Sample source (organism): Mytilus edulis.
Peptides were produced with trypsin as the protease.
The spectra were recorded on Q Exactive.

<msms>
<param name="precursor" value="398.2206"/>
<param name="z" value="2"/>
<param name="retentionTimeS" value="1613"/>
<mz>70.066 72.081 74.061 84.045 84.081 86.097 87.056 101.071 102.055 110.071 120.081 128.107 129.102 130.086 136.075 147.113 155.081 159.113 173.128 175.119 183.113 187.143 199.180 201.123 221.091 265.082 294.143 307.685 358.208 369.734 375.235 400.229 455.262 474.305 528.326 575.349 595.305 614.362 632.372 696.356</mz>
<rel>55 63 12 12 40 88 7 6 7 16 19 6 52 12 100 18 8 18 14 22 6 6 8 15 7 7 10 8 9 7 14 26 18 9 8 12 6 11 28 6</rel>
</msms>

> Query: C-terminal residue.
That is arginine (R).

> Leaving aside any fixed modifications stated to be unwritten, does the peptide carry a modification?
No, none to report.

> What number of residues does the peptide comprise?
Residue count: 7.

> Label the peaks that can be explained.
m/z 175.12: y1
m/z 375.24: y3
m/z 474.31: y4
m/z 575.35: y5
m/z 632.37: y6
m/z 221.09: b2
m/z 358.21: y3-NH3
m/z 614.36: y6-H2O
m/z 307.69: y6-H2O++
m/z 294.14: a3
m/z 72.08: immonium V
m/z 74.06: immonium T
m/z 136.08: immonium Y

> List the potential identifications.
YGTVTVR
Match probability: 99%
Also possible: none

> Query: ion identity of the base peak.
The ion at m/z 136.075 is immonium Y, corresponding to the immonium ion of tyrosine.

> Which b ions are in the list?
b2.